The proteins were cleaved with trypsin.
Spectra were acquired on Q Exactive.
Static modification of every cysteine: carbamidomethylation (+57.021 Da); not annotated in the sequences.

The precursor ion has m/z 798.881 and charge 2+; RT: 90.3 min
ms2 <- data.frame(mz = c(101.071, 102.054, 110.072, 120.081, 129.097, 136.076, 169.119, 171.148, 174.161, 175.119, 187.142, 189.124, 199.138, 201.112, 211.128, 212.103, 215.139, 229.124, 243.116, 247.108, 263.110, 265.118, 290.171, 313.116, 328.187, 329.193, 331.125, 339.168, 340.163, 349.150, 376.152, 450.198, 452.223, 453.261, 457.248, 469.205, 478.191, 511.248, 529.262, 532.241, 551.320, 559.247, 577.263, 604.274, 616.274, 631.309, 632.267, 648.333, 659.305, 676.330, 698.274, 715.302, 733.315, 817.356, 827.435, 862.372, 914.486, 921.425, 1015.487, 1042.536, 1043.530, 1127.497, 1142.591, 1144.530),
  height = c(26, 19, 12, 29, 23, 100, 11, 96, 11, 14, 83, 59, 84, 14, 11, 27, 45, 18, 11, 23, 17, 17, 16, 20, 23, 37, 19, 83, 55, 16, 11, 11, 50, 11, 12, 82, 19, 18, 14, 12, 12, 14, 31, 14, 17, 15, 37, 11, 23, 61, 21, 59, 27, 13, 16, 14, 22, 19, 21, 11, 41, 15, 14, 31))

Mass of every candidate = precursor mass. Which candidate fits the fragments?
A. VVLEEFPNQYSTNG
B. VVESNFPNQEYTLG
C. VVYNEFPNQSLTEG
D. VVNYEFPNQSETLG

B (VVESNFPNQEYTLG).

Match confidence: near certain, 99%
Ion assignments:
| m/z | ion |
|---|---|
| 101.07 | imm. Q |
| 102.05 | imm. E |
| 120.08 | imm. F |
| 136.08 | imm. Y |
| 171.15 | a2 |
| 189.12 | y2 |
| 290.17 | y3 |
| 313.12 | internal-ESN-H2O |
| 328.19 | b3 |
| 331.13 | internal-ESN |
| 340.16 | internal-PNQ |
| 349.15 | internal-SNF |
| 469.21 | internal-PNQE |
| 478.19 | internal-ESNF |
| 511.25 | b5-H2O |
| 529.26 | b5 |
| 632.27 | internal-PNQEY |
| 648.33 | a6 |
| 659.31 | b6-NH3 |
| 676.33 | b6 |
| 733.32 | internal-PNQEYT |
| 921.43 | y8 |
| 1015.49 | b9 |
| 1127.50 | b10-NH3 |
| 1144.53 | b10 |